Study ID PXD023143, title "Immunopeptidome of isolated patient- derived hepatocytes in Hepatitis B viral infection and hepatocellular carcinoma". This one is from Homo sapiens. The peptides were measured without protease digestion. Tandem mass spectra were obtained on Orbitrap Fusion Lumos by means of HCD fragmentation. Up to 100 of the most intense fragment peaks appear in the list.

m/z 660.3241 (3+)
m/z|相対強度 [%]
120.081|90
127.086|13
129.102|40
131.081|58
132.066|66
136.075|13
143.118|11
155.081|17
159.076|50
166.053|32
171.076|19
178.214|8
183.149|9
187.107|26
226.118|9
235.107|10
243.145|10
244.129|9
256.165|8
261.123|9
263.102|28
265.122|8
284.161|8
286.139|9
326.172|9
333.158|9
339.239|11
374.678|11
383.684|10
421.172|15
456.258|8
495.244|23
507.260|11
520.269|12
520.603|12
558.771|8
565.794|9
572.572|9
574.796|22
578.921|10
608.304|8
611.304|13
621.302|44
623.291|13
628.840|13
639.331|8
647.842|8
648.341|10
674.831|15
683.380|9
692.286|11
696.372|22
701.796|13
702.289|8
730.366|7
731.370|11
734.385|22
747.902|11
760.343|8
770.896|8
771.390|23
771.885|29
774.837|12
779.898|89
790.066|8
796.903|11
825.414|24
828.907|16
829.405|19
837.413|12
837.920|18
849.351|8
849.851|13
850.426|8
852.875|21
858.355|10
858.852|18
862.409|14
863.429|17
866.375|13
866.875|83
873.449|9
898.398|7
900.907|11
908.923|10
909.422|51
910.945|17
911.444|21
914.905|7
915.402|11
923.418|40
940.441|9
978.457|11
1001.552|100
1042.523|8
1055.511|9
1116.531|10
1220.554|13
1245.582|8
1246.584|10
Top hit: SAFDPLKNQDEINKNVM(+15.99)
Estimated confidence: secure, 99%
Modified residues: oxidation on M17
Formula: C84H135N23O30S
Share of listed intensity explained: 40%
Bond coverage: 14 of 16
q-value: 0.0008
Residues the ladder does not order: S1-A2, K14-N15
Matched peaks:
120.081 imm(F)
779.898 y13++
131.081 a2
159.076 b2
621.302 y5
166.053 y1
771.885 y13-NH3++ isotope
771.390 y13-NH3++
696.372 int. PLKNQD
734.385 y6
911.444 y15++ isotope
837.920 y14++ isotope
863.429 y7
910.945 y15++
674.831 y11++
421.172 b4
1220.554 y10
623.291 b11++
837.413 y14++
978.457 y8
747.902 y13-CH4SO++
507.260 y4
339.239 int. PLK
731.370 y12++
1246.584 b11 isotope
1116.531 b10
873.449 b8
326.172 int. DPL
770.896 y13-H2O++
1245.582 b11
456.258 int. NKNV
1042.523 y9-CH4SO
265.122 y2
558.771 b10++